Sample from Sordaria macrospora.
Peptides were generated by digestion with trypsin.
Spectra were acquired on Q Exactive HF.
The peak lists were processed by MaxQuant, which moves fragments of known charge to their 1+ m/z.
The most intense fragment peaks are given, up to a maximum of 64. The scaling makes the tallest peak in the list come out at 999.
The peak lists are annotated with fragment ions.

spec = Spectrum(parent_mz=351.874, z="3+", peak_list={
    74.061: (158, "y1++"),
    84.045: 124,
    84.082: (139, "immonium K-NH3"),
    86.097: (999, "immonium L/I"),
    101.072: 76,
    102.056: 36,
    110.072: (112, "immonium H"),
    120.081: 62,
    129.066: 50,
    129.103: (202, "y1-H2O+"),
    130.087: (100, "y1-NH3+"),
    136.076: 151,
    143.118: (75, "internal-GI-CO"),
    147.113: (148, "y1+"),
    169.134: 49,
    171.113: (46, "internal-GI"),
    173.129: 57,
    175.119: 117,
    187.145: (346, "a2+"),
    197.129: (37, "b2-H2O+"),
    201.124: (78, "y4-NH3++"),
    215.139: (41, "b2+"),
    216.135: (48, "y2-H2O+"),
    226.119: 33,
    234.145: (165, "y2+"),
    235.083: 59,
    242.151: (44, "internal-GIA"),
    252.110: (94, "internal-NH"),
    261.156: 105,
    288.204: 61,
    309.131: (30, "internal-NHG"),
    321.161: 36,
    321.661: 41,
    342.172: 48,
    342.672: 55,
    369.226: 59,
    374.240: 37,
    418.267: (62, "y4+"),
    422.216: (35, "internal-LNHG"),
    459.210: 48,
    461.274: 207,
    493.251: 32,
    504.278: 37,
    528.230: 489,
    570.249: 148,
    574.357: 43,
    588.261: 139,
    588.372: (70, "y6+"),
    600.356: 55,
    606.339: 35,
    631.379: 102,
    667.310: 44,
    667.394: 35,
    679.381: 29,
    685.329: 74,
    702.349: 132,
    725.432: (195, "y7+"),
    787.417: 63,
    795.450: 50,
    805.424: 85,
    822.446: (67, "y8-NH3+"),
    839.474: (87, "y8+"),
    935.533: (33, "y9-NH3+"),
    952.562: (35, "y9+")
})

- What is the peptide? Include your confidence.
  * TLNHGIALSK: near certain, 99%

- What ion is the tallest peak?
  The peak at m/z 86.097 is assigned to immonium L/I, which represents the immonium ion of leucine or isoleucine.